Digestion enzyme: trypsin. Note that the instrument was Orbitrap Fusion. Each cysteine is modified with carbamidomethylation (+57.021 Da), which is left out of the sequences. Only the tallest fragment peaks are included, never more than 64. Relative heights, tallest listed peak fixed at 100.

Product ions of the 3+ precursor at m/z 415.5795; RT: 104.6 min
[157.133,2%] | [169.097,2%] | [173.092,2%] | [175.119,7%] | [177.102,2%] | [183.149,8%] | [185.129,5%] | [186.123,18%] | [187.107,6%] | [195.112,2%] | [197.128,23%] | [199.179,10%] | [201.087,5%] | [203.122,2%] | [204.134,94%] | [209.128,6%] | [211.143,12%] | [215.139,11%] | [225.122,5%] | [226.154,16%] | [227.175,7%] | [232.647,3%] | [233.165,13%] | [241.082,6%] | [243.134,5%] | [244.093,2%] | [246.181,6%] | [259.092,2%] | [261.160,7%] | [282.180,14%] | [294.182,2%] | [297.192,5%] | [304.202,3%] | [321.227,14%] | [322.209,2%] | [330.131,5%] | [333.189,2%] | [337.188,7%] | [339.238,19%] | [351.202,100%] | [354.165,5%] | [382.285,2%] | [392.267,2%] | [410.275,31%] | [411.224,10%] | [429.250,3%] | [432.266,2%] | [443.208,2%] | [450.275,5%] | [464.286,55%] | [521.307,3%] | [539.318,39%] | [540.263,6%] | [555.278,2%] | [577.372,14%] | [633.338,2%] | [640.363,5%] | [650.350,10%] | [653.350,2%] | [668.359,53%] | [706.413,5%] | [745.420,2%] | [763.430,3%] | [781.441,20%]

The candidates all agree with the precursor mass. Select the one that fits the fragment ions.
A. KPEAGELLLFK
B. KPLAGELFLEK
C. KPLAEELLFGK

C fits best. Match counts for b and y ions: 3 for A, 3 for B and 13 for C.

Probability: 0.99
Peak labels: 157.133 int LA-CO; 173.092 int AE-CO; 183.149 int PL-CO; 185.129 int LA; 186.123 y2-H2O; 187.107 y2-NH3; 197.128 b4-NH3++; 199.179 int LL-CO; 201.087 int AE; 204.134 y2; 209.128 b2-NH3; 211.143 int PL; 215.139 int EL-CO; 225.122 int EL-H2O; 226.154 b2; 227.175 int LL; 232.647 y4++; 241.082 int EE-H2O; 243.134 int EL; 259.092 int EE; 261.160 b5-H2O++; 282.180 int PLA; 321.227 b3-H2O; 322.209 b3-NH3; 330.131 int AEE; 333.189 y3-H2O; 339.238 b3; 351.202 y3; 392.267 b4-H2O; 410.275 b4; 411.224 int PLAE; 464.286 y4; 521.307 b9++; 539.318 b5; 540.263 int PLAEE; 577.372 y5; 640.363 a6; 650.350 b6-H2O; 653.350 int PLAEEL; 668.359 b6; 706.413 y6; 763.430 b7-H2O; 781.441 b7